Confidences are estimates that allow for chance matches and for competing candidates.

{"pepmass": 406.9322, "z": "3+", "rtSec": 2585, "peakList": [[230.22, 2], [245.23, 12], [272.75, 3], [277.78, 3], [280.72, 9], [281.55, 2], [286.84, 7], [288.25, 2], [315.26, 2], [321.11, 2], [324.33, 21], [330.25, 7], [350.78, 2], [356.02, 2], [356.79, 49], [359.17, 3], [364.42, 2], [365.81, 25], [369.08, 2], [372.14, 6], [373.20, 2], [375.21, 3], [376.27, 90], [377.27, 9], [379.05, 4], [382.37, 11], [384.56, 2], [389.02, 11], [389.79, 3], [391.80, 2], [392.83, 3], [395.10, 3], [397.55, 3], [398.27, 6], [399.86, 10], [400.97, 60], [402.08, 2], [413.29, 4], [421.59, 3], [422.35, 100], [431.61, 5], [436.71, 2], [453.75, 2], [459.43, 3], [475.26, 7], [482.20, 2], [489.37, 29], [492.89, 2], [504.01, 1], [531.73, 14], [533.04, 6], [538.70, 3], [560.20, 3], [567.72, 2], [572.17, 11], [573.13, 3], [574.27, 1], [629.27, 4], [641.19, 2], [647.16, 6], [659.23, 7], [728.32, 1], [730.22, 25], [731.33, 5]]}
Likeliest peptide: [TMT6plex]-QTLSALK[TMT6plex], almost certain
Precursor error: -0.1 ppm
Share of listed intensity explained: 73%
Backbone bonds with an ion: 4 of 6
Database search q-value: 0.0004
Source protein: N-acylneuraminate cytidylyltransferase (Cmas, Q99KK2)
Residues: 330-336
Species: Mus musculus
Observed mass: 1217.775 Da
Fragment annotation: y1 at 376.27, y2 at 489.37, y2^2+ at 245.23, y3 at 560.20, y3^2+ at 280.72, y4 at 647.16, y4^2+ at 324.33, b3 at 572.17, b4 at 659.23, b5 at 730.22, b5^2+ at 365.81, b6^2+ at 422.35, b5-H2O^2+ at 356.79, parent-H2O^3+ at 400.97, y1 13C at 377.27, b3 13C at 573.13, b5 13C at 731.33

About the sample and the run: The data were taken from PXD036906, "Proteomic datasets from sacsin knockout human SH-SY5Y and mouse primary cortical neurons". Organism(s): Mus musculus. The proteins underwent trypsin digestion. Peptide fragmentation: CID. Fragment tolerance: 0.5 m/z.